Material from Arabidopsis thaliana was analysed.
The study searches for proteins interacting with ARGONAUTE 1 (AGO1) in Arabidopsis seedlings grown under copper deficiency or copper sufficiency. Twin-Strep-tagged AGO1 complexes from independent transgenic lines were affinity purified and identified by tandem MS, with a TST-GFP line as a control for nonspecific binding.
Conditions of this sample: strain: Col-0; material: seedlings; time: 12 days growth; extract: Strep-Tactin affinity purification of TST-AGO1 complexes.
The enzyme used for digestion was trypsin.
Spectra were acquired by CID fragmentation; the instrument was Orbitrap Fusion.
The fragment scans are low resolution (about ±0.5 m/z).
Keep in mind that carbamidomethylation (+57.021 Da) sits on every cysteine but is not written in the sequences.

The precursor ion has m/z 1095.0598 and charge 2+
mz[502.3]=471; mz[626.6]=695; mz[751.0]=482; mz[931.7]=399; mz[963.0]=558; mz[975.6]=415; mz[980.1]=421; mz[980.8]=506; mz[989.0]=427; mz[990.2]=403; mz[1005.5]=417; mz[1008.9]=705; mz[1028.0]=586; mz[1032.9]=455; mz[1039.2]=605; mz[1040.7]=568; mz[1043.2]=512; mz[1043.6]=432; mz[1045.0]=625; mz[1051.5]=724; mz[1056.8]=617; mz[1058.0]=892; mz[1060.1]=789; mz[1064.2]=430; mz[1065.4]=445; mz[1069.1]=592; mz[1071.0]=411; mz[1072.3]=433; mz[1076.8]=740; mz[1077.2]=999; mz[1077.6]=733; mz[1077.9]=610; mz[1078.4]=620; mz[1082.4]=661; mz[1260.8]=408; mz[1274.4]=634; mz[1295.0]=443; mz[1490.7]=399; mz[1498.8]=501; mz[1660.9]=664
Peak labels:
* 1660.9 = y(16)
* 502.3 = y(4)
* 1043.6 = y(9)
* 1490.7 = y(14)
Rank 1: NSTLLGLDSSSANNLAELDVR
Confidence in the match: 0.90
Mods: none; Molecular formula: C90H153N27O36; Calculated monoisotopic mass: 2188.0972 Da; Error: +3.6 ppm; Bonds covered: 4 of 20; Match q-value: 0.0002; Measured neutral mass: 2188.105 Da